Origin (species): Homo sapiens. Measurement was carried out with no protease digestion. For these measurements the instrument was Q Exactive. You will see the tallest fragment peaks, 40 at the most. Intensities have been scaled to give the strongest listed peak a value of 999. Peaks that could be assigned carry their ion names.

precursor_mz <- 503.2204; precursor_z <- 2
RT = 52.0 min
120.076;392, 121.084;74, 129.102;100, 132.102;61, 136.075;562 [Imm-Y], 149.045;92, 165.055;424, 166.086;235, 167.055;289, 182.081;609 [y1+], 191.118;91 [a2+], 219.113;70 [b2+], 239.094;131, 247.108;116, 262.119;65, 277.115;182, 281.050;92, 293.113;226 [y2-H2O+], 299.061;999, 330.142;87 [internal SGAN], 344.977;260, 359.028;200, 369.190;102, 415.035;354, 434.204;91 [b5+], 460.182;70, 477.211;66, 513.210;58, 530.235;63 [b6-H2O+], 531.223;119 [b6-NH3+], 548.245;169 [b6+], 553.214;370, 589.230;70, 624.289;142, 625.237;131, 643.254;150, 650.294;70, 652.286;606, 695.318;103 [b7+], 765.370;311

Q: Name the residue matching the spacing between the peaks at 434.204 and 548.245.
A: The interval measures 114.041 and matches asparagine (N), residue mass 114.043.

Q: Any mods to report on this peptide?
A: The answer is no.

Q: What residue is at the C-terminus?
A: Tyrosine, written Y.

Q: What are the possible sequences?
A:
1) FASGANFEY, probability 99%

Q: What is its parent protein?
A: Enoyl-CoA hydratase, mitochondrial (ECHS1, P30084), residues 27 to 35.

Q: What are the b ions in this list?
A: b2, b5, b6 and b7.

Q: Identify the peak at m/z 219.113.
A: The signal at m/z 219.113 corresponds to b2+, namely the first 2 residues (FA), charge 1+.